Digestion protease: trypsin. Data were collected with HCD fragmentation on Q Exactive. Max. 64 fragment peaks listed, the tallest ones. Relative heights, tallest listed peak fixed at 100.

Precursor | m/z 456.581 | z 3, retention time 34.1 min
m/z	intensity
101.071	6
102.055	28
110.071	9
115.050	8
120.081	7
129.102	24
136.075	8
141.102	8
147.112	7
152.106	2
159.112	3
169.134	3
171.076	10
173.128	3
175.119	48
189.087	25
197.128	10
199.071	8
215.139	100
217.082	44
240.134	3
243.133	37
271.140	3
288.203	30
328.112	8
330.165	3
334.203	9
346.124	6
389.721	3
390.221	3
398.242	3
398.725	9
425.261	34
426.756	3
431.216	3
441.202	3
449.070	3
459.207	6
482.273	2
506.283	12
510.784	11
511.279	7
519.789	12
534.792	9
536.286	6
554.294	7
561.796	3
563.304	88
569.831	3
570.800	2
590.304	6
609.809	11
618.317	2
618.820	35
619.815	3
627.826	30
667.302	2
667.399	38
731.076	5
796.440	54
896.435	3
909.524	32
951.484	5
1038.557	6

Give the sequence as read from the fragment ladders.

The precursor ion at m/z 456.581 carries charge 3+, so its neutral mass is 1366.721 Da.

y ions, from the C-terminus, starting at water plus a proton (19.018):
y1 175.119: +156.101 = R
y2 288.203: +113.084 = L/I
y3 425.261: +137.058 = H
y(n) 667.399: +242.138 = perhaps E + L/I, or K + N (order unknown)
y(n) 796.440: +129.041 = E
y(n) 909.524: +113.084 = L/I
MH+ minus the last y ion: 458.20 = a stretch that the mass alone does not identify

b ions: N-terminus first, starting mass one proton (1.007):
b2 243.133: +242.126 = perhaps E + L/I, or K + N (order unknown)
b3 330.165: +87.032 = S
b4 459.207: +129.042 = E

Sequence with mass gaps: [gap 242.126]SELE[gap 242.138]HLR. Mass does not tell L from I, so L stands for either.

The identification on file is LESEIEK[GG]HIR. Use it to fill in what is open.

- LE: calculated 242.127, observed 242.126
- K[GG]: calculated 242.138, observed 242.138
Its calculated mass is 1366.720 Da, and the precursor gives 1366.721.

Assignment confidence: very high, 99%
Fragment matches:
175.119 → y1
288.203 → y2
425.261 → y3
667.399 → y4
334.203 → y4^2+
796.440 → y5
398.725 → y5^2+
909.524 → y6
519.789 → y7^2+
563.304 → y8^2+
627.826 → y9^2+
243.133 → b2
330.165 → b3
459.207 → b4
389.721 → y5-18^2+
510.784 → y7-18^2+
511.279 → y7-17^2+
554.294 → y8-18^2+
618.820 → y9-18^2+
441.202 → b4-18
215.139 → a2
431.216 → a4
189.087 → int ES-28
199.071 → int ES-18
217.082 → int ES
328.112 → int ESE-18
346.124 → int ESE
102.055 → Imm-E
110.071 → Imm-H